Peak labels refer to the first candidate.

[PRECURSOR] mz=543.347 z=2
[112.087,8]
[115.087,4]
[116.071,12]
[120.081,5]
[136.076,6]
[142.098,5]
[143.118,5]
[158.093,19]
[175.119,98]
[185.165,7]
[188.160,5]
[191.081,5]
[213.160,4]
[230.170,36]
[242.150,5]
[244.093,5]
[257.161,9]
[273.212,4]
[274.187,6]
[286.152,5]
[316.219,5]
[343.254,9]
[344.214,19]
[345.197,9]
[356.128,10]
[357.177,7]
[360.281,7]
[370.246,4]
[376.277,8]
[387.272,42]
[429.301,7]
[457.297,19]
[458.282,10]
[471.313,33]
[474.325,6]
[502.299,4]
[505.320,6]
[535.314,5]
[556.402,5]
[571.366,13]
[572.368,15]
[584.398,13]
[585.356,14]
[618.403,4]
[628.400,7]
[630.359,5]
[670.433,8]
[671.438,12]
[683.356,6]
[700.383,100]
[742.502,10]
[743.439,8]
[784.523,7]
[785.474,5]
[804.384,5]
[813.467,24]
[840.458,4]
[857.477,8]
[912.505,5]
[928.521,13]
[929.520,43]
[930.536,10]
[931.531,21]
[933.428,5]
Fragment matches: 175.119 y1 +R; 345.197 b1 +[TMT6plex]-D; 458.282 b2 +I; 571.366 b3 +I; 670.433 b4 +V; 158.093 y1-NH3; 286.152 y2-NH3; 112.087 R-NH3 immonium; 230.170 whole tag
Candidate: [TMT6plex]-DIIVLQR (70%); else [TMT6plex]-LLDLQVR (5%); else another sequence or form (25%)

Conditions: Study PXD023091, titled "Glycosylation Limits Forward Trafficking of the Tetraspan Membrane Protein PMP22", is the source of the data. Sample: Homo sapiens. Sample conditions: strain: HEK293; material: cell lysate; treatment: anti-myc co-immunoprecipitation (PMP22 bait); extract: anti-myc immunoprecipitate; method: TMT 6-plex, MudPIT LC-MS/MS. Enzyme: trypsin. Fragmentation | HCD.